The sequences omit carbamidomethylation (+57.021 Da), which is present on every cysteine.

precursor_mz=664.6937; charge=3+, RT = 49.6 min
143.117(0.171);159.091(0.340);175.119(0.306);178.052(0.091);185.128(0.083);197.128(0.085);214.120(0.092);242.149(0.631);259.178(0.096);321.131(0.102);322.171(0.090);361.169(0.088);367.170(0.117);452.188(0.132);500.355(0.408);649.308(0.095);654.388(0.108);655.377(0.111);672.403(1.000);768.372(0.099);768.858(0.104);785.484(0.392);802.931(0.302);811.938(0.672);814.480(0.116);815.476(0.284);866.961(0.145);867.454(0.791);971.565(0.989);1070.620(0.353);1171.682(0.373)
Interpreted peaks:
Imm-W	159.09
y1	175.12
internal AL	185.13
b3	242.15
internal GAHT	367.17
y4	500.36
y6-H2O	654.39
y6-NH3	655.38
y6	672.40
y7	785.48
y15-H2O^2	802.93
y15^2	811.94
y16-H2O^2	866.96
y16-NH3^2	867.45
y8	971.57
y10	1171.68
Peptide candidates:
- GALQGEGAHTVWIGDVLIR	0.99
Modified residues: none; Calculated monoisotopic mass: 1991.0589 Da; Bonds covered: 8 of 18; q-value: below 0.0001; Protein: Fe-S cluster assembly protein SufD (RAM_14385, A0A9R0NVL4); Residues the ladder does not order: G1-L3, G5-H9, T10-V11, G14-D15, V16-I18

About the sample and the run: Sample origin: Amycolatopsis mediterranei S699. Sample details: material: cells. Enzyme used for proteolysis: trypsin. The instrument was Q Exactive.